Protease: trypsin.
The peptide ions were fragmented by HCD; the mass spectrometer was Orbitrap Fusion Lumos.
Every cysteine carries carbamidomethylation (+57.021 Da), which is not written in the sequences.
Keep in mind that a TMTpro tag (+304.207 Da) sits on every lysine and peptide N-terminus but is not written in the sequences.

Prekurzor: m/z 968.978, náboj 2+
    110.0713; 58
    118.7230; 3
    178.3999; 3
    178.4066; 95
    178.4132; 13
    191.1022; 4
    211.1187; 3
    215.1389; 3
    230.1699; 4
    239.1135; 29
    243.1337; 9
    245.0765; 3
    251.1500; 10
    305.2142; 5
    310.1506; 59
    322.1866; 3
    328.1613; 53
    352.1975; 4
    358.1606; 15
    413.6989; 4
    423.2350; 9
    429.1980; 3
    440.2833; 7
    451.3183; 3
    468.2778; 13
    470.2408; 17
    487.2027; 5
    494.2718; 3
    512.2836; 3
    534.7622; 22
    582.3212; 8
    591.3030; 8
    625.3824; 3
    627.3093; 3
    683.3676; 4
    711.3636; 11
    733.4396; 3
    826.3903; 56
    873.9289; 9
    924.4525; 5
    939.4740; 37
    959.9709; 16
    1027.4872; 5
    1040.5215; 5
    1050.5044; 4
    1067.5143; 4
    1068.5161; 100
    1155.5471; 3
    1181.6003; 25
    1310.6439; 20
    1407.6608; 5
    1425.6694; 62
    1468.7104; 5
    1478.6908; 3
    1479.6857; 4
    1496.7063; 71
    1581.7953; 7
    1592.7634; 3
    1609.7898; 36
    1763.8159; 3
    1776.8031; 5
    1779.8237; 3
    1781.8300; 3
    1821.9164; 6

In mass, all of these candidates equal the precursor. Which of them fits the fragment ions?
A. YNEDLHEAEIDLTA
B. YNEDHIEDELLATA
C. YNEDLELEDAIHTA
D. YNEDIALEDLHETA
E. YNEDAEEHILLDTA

YNEDLELEDAIHTA, choice C. Looking at matched b and y ions, we get 8 for A, 7 for B, 17 for C, 8 for D and 8 for E.

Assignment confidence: 0.99
Ion assignments: 191.10 [y2]; 328.16 [y3]; 512.28 [y5]; 627.31 [y6]; 468.28 [b1]; 582.32 [b2]; 711.36 [b3]; 826.39 [b4]; 939.47 [b5]; 1068.52 [b6]; 1181.60 [b7]; 1310.64 [b8]; 1425.67 [b9]; 1496.71 [b10]; 1609.79 [b11]; 873.93 [b12²⁺]; 924.45 [b13²⁺]; 310.15 [y3-H2O]; 423.24 [y4-H2O]; 494.27 [y5-H2O]; 1050.50 [b6-H2O]; 1407.66 [b9-H2O]; 1478.69 [b10-H2O]; 1479.69 [b10-NH3]; 1592.76 [b11-NH3]; 440.28 [a1]; 683.37 [a3]; 1040.52 [a6]; 1468.71 [a10]; 1581.80 [a11]; 959.97 [prec-H2O²⁺]; 211.12 [HT-CO internal]; 215.14 [LE-CO internal]; 239.11 [HT internal]; 243.13 [LE internal]; 245.08 [ED internal]; 251.15 [IH internal]; 322.19 [AIH internal]; 352.20 [IHT internal]; 358.16 [EDL internal]; 429.20 [LEDA internal]; 487.20 [EDLE internal]; 110.07 [imm(H)]; 305.21 [intact tag]